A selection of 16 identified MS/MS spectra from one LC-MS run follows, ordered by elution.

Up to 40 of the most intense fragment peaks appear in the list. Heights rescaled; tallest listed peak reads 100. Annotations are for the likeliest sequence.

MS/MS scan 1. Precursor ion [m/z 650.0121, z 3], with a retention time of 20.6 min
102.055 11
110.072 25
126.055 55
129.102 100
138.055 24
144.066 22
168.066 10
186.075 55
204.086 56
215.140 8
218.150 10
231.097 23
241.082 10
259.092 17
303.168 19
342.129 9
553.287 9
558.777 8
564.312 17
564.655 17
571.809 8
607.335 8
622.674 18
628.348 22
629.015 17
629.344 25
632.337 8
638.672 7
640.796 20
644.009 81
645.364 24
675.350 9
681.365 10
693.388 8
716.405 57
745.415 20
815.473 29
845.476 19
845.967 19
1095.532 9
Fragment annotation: 102.055 [a1] | 129.102 [y1-H2O] | 218.150 [y2] | 231.097 [a2] | 241.082 [b2-H2O] | 259.092 [b2] | 342.129 [b3-H2O] | 628.348 [y6-NH3] | 644.009 [parent-H2O+++] | 645.364 [y6] | 681.365 [y13++] | 716.405 [y7] | 745.415 [y14++] | 815.473 [y8] | 845.476 [y16++]
Candidate peptides: {"EETVKKAM[+15.9949]EAVANQGKAK": "90%"}
Molecular formula: C81H142N24O29S
Calculated mass: 1947.0095 Da
Intensity explained: 48%
Organism: Diaphorina citri

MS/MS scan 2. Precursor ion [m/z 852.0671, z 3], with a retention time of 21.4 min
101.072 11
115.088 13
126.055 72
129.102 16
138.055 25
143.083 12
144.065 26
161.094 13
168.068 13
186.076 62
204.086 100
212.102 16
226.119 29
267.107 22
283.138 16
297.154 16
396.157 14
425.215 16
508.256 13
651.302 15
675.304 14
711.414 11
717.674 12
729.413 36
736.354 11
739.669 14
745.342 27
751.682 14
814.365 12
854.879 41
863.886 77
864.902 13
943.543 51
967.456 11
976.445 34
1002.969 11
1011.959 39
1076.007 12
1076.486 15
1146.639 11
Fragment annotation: 101.072 [Q immonium] | 143.083 [y2-H2O] | 161.094 [y2] | 267.107 [b2] | 396.157 [b3] | 425.215 [internal-PQAQ] | 814.365 [b13++] | 854.879 [b14-H2O++] | 863.886 [b14++] | 967.456 [b16-H2O++] | 976.445 [b16++] | 1002.969 [b17-H2O++] | 1011.959 [b17++] | 1076.007 [b18++]
Candidate peptides: {"EHEHELEEKEHAEVPQAQTAAAA": "90%"}
Molecular formula: C107H164N32O41
Calculated mass: 2553.1732 Da
Intensity explained: 33%
Organism: Diaphorina citri

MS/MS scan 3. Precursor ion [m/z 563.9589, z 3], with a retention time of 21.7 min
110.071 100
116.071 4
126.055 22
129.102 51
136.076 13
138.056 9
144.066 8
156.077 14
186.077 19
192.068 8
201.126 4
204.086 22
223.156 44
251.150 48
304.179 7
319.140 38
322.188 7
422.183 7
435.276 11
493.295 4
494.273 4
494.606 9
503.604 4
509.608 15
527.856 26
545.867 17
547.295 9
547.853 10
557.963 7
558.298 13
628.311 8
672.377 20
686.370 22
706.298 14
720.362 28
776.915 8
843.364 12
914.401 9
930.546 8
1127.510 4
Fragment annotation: 110.071 [H immonium] | 136.076 [Y immonium] | 223.156 [a2] | 251.150 [b2] | 304.179 [b3-H2O] | 319.140 [y2] | 322.188 [b3] | 422.183 [y6++] | 435.276 [b4] | 557.963 [parent-H2O+++] | 558.298 [parent-NH3+++] | 628.311 [y11++] | 686.370 [b13++] | 706.298 [y5] | 720.362 [y13++] | 776.915 [y14++] | 843.364 [y6] | 914.401 [y7] | 1127.510 [y10]
Candidate peptides: {"HLAIKAAAAHSYHHY": "99%"}
Molecular formula: C78H112N24O19
Calculated mass: 1688.8536 Da
Intensity explained: 58%
Organism: Diaphorina citri

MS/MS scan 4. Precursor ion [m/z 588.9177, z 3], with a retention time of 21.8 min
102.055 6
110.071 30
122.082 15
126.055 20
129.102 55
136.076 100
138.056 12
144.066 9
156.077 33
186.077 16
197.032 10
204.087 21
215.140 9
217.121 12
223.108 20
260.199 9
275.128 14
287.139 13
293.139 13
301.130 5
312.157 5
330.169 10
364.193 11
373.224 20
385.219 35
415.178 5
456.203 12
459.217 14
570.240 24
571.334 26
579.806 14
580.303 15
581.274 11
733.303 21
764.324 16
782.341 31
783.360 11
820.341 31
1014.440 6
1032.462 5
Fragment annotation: 102.055 [E immonium] | 110.071 [H immonium] | 136.076 [Y immonium] | 156.077 [y1] | 275.128 [y2-H2O] | 293.139 [y2] | 301.130 [internal-YH] | 456.203 [y3] | 570.240 [y4] | 581.274 [b6] | 733.303 [y5] | 764.324 [b9-H2O] | 782.341 [b9] | 820.341 [y6] | 1014.440 [b11-H2O]
Candidate peptides: {"GGSEHLGGSYSYNYHH": "99%"}
Molecular formula: C77H101N23O26
Calculated mass: 1763.7288 Da
Intensity explained: 47%

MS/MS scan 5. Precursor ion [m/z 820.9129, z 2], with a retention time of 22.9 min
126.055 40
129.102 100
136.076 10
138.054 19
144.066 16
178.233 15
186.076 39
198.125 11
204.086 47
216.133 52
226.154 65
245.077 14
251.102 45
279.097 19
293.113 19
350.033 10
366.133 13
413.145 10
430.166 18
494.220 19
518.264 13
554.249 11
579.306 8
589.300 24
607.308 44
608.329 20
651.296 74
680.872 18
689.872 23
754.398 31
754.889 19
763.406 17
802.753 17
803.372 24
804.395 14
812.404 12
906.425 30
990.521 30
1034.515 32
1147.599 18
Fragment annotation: 136.076 [Y immonium] | 198.125 [internal-SK-H2O] | 216.133 [internal-SK] | 226.154 [internal-PK] | 245.077 [y2-H2O] | 251.102 [a2] | 279.097 [b2] | 293.113 [internal-YE] | 366.133 [b3] | 494.220 [b4] | 518.264 [internal-PKYE] | 554.249 [y4] | 589.300 [b5-H2O] | 607.308 [b5] | 608.329 [b11++] | 651.296 [y5] | 680.872 [b12-H2O++] | 689.872 [b12++] | 754.398 [b13++] | 754.889 [y13-NH3++] | 763.406 [y13++] | 812.404 [parent-NH3++] | 906.425 [y8] | 990.521 [b9] | 1034.515 [y9] | 1147.599 [y10]
Candidate peptides: {"DYSKIKSPAPKYED": "99%"}
Molecular formula: C74H113N17O25
Calculated mass: 1639.8094 Da
Intensity explained: 64%
Organism: Diaphorina citri

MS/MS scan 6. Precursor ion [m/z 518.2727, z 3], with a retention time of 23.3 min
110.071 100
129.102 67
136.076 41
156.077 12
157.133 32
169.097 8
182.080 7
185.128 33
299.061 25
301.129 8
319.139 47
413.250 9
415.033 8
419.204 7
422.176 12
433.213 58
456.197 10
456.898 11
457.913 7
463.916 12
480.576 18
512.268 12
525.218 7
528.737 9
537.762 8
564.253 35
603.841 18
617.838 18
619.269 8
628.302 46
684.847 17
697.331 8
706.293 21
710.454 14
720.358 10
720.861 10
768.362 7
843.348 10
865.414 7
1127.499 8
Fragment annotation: 110.071 [H immonium] | 136.076 [Y immonium] | 157.133 [a2] | 182.080 [y1] | 185.128 [b2] | 301.129 [y2-H2O] | 319.139 [y2] | 419.204 [y11+++] | 422.176 [y6++] | 456.197 [y3] | 456.898 [y12+++] | 480.576 [y13+++] | 512.268 [parent-H2O+++] | 525.218 [internal-HSYH] | 528.737 [y9++] | 564.253 [y10++] | 617.838 [b12++] | 619.269 [y4] | 628.302 [y11++] | 684.847 [y12++] | 706.293 [y5] | 710.454 [b8] | 720.358 [y13++] | 720.861 [y13++ iso1] | 843.348 [y6] | 1127.499 [y10]
Candidate peptides: {"LAIKAAAAHSYHHY": "99%"}
Molecular formula: C72H105N21O18
Calculated mass: 1551.7946 Da
Intensity explained: 68%
Organism: Diaphorina citri

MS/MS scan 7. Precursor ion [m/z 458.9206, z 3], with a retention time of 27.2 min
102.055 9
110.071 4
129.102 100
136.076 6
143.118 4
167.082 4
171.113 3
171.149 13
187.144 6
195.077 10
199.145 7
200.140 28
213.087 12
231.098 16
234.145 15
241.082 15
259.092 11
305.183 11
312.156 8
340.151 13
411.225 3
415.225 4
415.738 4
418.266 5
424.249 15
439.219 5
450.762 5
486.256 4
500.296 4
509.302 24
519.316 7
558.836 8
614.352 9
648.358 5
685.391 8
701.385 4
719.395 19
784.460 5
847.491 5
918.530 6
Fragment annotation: 102.055 [a1] | 143.118 [internal-VA-CO] | 171.113 [internal-VA] | 171.149 [internal-VV-CO] | 199.145 [internal-VV] | 200.140 [internal-AK] | 231.098 [a2] | 234.145 [y2] | 241.082 [b2-H2O] | 259.092 [b2] | 305.183 [y3] | 340.151 [b3-H2O] | 415.738 [y8-NH3++] | 418.266 [y4] | 424.249 [y8++] | 439.219 [b4-H2O] | 450.762 [y9-H2O++] | 500.296 [y10-H2O++] | 509.302 [y10++] | 519.316 [y5] | 558.836 [y11++] | 614.352 [y12-H2O++] | 648.358 [y6] | 701.385 [y7-H2O] | 719.395 [y7] | 847.491 [y8] | 918.530 [y9]
Candidate peptides: {"EEVVAKAETLAKS": "99%"}
Molecular formula: C59H103N15O22
Calculated mass: 1373.7402 Da
Intensity explained: 61%
Organism: Diaphorina citri

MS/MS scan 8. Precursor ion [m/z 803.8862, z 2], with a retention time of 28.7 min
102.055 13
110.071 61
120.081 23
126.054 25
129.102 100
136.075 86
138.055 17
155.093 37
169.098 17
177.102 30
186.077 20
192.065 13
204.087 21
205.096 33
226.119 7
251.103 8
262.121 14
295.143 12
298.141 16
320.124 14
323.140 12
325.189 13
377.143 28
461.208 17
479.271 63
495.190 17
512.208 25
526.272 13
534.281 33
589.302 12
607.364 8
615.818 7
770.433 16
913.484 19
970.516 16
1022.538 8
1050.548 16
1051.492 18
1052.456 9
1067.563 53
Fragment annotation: 102.055 [E immonium] | 110.071 [H immonium] | 120.081 [F immonium] | 136.075 [Y immonium] | 155.093 [y1] | 169.098 [internal-PA] | 177.102 [a2] | 205.096 [b2] | 226.119 [internal-PQ] | 262.121 [b3] | 298.141 [internal-PAE] | 320.124 [internal-FGD] | 325.189 [internal-PQV] | 377.143 [b4] | 479.271 [y4] | 534.281 [y9++] | 607.364 [y5] | 615.818 [y10++] | 770.433 [y6] | 970.516 [y8] | 1050.548 [y9-NH3] | 1067.563 [y9]
Candidate peptides: {"GFGDYPAEYKPQVH-[-0.9840]": "99%"}
Molecular formula: C75H103N19O21
Calculated mass: 1605.7576 Da
Intensity explained: 62%
Organism: Diaphorina citri

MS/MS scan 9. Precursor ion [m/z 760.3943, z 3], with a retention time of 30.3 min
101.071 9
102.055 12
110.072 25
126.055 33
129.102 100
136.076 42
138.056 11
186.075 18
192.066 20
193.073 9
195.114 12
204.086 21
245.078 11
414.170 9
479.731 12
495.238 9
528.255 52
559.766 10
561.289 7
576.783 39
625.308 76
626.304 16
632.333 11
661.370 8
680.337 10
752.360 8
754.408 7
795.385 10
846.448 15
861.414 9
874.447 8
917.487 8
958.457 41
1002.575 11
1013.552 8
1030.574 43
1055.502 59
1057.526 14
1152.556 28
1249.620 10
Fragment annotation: 101.071 [Q immonium] | 102.055 [E immonium] | 136.076 [Y immonium] | 195.114 [internal-PP] | 245.078 [internal-DE] | 479.731 [y10++] | 528.255 [y11++] | 561.289 [y5] | 576.783 [y12++] | 625.308 [y13++] | 632.333 [y6] | 661.370 [b14++] | 680.337 [y15-H2O++] | 754.408 [parent-H2O+++] | 861.414 [y9] | 958.457 [y10] | 1002.575 [a11] | 1013.552 [b11-NH3] | 1030.574 [b11] | 1055.502 [y11] | 1152.556 [y12] | 1249.620 [y13]
Candidate peptides: {"IAKLYQGAGGAPPPPGGDAGKDEL": "90%"}
Molecular formula: C101H159N27O33
Calculated mass: 2278.1594 Da
Intensity explained: 60%
Organism: Diaphorina citri

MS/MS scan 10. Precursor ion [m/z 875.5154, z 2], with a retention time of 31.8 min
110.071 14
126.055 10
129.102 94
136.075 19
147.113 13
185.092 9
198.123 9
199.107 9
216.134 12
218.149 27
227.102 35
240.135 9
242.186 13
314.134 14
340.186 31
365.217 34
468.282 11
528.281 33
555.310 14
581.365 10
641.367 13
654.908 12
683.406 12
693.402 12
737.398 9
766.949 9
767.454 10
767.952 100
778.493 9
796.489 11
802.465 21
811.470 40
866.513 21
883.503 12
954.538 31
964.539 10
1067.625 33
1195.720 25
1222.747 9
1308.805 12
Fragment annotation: 129.102 [y1-H2O] | 136.075 [Y immonium] | 147.113 [y1] | 185.092 [internal-SP] | 198.123 [b2-H2O] | 199.107 [b2-NH3] | 216.134 [b2] | 218.149 [y2] | 227.102 [internal-PE] | 242.186 [internal-LK] | 314.134 [internal-SPE] | 340.186 [internal-PEL] | 365.217 [y3] | 468.282 [internal-PELK] | 528.281 [y4] | 555.310 [b5] | 581.365 [internal-PELKI] | 641.367 [y5] | 654.908 [y11++] | 683.406 [b6] | 693.402 [b12++] | 766.949 [b13++] | 767.454 [b13++ iso1] | 767.952 [y13++] | 796.489 [b7] | 802.465 [b14++] | 811.470 [y14++] | 866.513 [parent-H2O++] | 883.503 [y7] | 954.538 [y8] | 964.539 [b9-NH3] | 1067.625 [y9] | 1195.720 [y10] | 1222.747 [b11] | 1308.805 [y11]
Candidate peptides: {"KSPELKIANKIYFAK": "99%"}
Molecular formula: C83H136N20O21
Calculated mass: 1749.0189 Da
Intensity explained: 94%
Organism: Diaphorina citri

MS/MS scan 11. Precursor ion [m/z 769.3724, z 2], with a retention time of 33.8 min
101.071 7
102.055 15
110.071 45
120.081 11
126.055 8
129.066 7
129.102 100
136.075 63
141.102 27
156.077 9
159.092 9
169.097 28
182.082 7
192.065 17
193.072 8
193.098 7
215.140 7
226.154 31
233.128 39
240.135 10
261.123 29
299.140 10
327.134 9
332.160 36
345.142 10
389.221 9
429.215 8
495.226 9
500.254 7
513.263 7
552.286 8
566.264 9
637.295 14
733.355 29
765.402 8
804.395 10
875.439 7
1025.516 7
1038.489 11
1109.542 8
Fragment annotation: 136.075 [Y immonium] | 141.102 [a2] | 169.097 [b2] | 182.082 [y1] | 240.135 [internal-AAP] | 327.134 [y2-H2O] | 332.160 [internal-APY] | 345.142 [y2] | 389.221 [internal-PKY] | 429.215 [b4] | 495.226 [internal-PYAY] | 500.254 [b5] | 552.286 [internal-PKYY] | 566.264 [internal-PYAYA] | 637.295 [internal-PYAYAA] | 733.355 [y5] | 804.395 [y6] | 875.439 [y7] | 1038.489 [y8] | 1109.542 [y9]
Candidate peptides: {"PAPYAYAAPKYYY": "98%"}
Molecular formula: C78H100N14O19
Calculated mass: 1536.7289 Da
Intensity explained: 46%
Organism: Diaphorina citri

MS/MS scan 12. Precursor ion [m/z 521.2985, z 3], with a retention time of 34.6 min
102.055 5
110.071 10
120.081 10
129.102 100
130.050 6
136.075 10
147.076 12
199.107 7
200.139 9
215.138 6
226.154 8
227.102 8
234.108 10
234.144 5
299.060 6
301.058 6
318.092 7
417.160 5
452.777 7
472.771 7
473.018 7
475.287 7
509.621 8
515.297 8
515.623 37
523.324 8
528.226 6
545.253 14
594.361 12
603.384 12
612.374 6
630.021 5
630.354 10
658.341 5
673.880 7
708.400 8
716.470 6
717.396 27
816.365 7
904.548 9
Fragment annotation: 130.050 [y1-NH3] | 147.076 [y1] | 199.107 [b2-NH3] | 215.138 [internal-TI] | 234.108 [y2] | 318.092 [internal-SDD] | 417.160 [internal-SDDV] | 452.777 [y8++] | 475.287 [y4] | 515.297 [parent-H2O+++] | 515.623 [parent-NH3+++] | 528.226 [b5-NH3] | 545.253 [b5] | 603.384 [y5] | 658.341 [b6] | 673.880 [y12++] | 716.470 [y6] | 717.396 [y13++] | 904.548 [y8]
Candidate peptides: {"KSDDVLSTIKKISQ": "99%"}
Molecular formula: C67H120N18O24
Calculated mass: 1560.8723 Da
Intensity explained: 44%

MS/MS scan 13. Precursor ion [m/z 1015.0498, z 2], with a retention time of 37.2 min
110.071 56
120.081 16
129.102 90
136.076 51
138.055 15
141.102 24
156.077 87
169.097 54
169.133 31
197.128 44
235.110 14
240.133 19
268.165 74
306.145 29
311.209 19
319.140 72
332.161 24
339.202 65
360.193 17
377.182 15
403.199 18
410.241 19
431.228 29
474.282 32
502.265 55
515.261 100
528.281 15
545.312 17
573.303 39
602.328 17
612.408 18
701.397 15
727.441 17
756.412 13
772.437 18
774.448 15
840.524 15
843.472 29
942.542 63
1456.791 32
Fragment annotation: 110.071 [H immonium] | 136.076 [Y immonium] | 141.102 [a2] | 156.077 [y1] | 169.097 [b2] | 169.133 [internal-PV-CO] | 197.128 [internal-PV] | 240.133 [internal-APA] | 268.165 [b3] | 306.145 [internal-AYA] | 311.209 [a4] | 319.140 [y2] | 332.161 [internal-YAP] | 339.202 [b4] | 360.193 [internal-PVY] | 377.182 [internal-AYAA] | 403.199 [internal-AYAP] | 431.228 [internal-PVAY] | 502.265 [b5] | 515.261 [y4] | 573.303 [b6] | 602.328 [internal-PAYAAK] | 1456.791 [y14]
Candidate peptides: {"APVAYAPAYAAKVAAVPVYH": "90%"}
Molecular formula: C98H145N23O24
Calculated mass: 2028.0833 Da
Intensity explained: 70%
Organism: Diaphorina citri

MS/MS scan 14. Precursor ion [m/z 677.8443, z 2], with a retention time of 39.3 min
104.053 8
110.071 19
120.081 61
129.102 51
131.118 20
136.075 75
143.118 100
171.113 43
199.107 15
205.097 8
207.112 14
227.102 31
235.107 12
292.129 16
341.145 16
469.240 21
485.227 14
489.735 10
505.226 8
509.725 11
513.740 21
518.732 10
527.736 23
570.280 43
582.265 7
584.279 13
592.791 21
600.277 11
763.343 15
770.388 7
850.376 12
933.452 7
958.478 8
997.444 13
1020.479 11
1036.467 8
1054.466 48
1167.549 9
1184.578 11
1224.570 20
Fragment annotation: 104.053 [M immonium] | 120.081 [F immonium] | 131.118 [y1] | 136.075 [Y immonium] | 143.118 [a2] | 171.113 [b2] | 199.107 [internal-PE-CO] | 205.097 [internal-FG] | 207.112 [internal-SF-CO] | 227.102 [internal-PE] | 235.107 [internal-SF] | 292.129 [internal-SFG] | 341.145 [internal-PEN] | 469.240 [internal-PENK] | 584.279 [b10++] | 592.791 [y10++] | 600.277 [internal-PENKM] | 763.343 [internal-PENKMY] | 770.388 [b7] | 933.452 [b8] | 958.478 [y8] | 1020.479 [b9] | 1167.549 [b10] | 1184.578 [y10] | 1224.570 [b11]
Candidate peptides: {"GLPENKMYSFGL-[-0.9840]": "99%"}
Molecular formula: C62H95N15O17S
Calculated mass: 1353.6751 Da
Intensity explained: 66%
Organism: Diaphorina citri

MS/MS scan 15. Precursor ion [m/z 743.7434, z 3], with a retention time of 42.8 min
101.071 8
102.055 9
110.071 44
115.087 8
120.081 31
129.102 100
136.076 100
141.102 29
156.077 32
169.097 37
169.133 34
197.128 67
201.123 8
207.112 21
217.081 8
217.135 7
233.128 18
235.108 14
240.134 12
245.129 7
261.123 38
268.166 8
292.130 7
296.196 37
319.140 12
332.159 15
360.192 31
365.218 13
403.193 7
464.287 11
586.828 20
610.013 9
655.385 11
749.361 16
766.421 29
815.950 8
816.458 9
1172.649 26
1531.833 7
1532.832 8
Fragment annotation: 110.071 [H immonium] | 136.076 [Y immonium] | 156.077 [y1] | 207.112 [a2] | 235.108 [b2] | 240.134 [internal-APA] | 268.166 [internal-APV] | 296.196 [internal-PVV] | 319.140 [y2] | 332.159 [b3] | 360.192 [internal-VPY] | 365.218 [internal-PAPV] | 403.193 [b4] | 464.287 [internal-PAPVV] | 586.828 [y10++] | 655.385 [internal-PVVPYV] | 749.361 [y6] | 766.421 [y13++] | 815.950 [y14++] | 816.458 [y14++ iso1] | 1172.649 [y10] | 1531.833 [y13] | 1532.832 [y13 iso1]
Candidate peptides: {"YAPAPVVPYVPVVKPVAYYH": "90%"}
Molecular formula: C112H161N23O25
Calculated mass: 2228.2034 Da
Intensity explained: 54%
Organism: Diaphorina citri

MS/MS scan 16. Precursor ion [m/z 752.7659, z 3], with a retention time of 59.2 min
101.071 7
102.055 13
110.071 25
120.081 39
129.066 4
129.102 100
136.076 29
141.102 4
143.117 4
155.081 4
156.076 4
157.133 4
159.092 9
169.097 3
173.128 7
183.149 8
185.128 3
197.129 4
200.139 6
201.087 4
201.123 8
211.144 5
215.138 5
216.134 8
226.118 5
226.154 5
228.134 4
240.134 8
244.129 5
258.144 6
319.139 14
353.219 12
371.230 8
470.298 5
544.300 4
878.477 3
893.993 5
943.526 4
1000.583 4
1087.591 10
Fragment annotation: 102.055 [a1] | 110.071 [H immonium] | 120.081 [F immonium] | 136.076 [Y immonium] | 157.133 [internal-LA-CO] | 183.149 [internal-PI-CO] | 185.128 [internal-LA] | 211.144 [internal-PI] | 216.134 [internal-SK] | 226.118 [internal-VSG-H2O] | 226.154 [internal-KP] | 240.134 [b2-H2O] | 244.129 [internal-VSG] | 258.144 [b2] | 319.139 [y2] | 353.219 [b3-H2O] | 371.230 [b3] | 470.298 [b4] | 544.300 [y9++] | 893.993 [y17++] | 943.526 [y18++] | 1087.591 [y9]
Candidate peptides: {"[+42.0106]-SKLVSGVVAASKPILANFLHY": "90%"}
Molecular formula: C106H170N26O28
Calculated mass: 2255.2678 Da
Intensity explained: 55%
Organism: Diaphorina citri

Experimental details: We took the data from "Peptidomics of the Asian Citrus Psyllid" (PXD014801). Sampled organism(s): Diaphorina citri. Keep in mind that nobody digested this sample with a protease before measuring it. Data were collected on Orbitrap Fusion Lumos.